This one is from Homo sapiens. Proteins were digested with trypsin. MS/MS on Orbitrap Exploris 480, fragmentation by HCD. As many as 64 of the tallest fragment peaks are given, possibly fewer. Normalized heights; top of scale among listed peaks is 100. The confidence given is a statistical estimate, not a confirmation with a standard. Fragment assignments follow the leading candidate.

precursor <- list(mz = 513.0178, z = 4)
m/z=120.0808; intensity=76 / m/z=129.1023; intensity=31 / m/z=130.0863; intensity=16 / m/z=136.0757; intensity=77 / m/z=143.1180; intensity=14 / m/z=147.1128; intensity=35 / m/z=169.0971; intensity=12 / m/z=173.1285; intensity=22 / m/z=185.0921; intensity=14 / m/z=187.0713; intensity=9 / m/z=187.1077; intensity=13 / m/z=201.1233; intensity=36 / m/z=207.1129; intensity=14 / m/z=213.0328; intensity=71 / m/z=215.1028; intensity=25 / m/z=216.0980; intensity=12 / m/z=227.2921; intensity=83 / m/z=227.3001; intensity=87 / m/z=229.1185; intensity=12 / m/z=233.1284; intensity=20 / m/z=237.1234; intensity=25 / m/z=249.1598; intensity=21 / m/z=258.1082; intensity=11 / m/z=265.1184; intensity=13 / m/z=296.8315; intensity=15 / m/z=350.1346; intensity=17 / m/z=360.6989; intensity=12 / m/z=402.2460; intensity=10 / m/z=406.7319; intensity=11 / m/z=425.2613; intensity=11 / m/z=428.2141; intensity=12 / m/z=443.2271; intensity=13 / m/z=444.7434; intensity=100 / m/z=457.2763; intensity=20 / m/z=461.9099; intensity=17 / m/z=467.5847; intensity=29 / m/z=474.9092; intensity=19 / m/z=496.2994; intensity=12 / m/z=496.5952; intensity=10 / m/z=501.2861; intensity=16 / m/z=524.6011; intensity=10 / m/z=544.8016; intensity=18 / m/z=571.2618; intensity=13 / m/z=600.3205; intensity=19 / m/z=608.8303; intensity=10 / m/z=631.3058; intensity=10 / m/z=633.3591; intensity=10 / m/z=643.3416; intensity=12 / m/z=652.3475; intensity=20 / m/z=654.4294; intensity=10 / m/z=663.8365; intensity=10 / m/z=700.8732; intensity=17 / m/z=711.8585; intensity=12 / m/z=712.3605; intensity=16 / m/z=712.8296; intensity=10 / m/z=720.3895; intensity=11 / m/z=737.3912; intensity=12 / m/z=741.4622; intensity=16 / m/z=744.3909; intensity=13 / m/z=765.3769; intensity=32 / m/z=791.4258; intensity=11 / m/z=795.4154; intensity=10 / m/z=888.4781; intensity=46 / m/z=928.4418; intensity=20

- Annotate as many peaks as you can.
  120.0808 is immonium F, 187.1077 is a2, 215.1028 is b2, 296.8315 is y8(3+), 360.6989 is y6(2+), 425.2613 is y3, 444.7434 is y8(2+), 467.5847 is y13(3+), 496.2994 is y4, 496.5952 is y14(3+), 501.2861 is y9(2+), 544.8016 is y10(2+), 600.3205 is y11-17(2+), 608.8303 is y11(2+), 631.3058 is b6-18, 633.3591 is y5, 643.3416 is y12-18(2+), 652.3475 is y12(2+), 700.8732 is y13(2+), 720.3895 is y6, 744.3909 is y14(2+), 791.4258 is y7, 888.4781 is y8

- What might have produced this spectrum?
  VDLSFSPSQSLPASHAHLR
Conf.: firm, 99%

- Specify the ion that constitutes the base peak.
  The signal at m/z 444.7434 is annotated y8(2+): the last 8 residues (PASHAHLR), charge 2+.

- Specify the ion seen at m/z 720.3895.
  The ion observed at m/z 720.3895 is y6. It represents the last 6 residues (SHAHLR), charge 1+.

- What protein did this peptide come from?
  Alpha-2-macroglobulin (A2M, P01023), residues 568 to 586.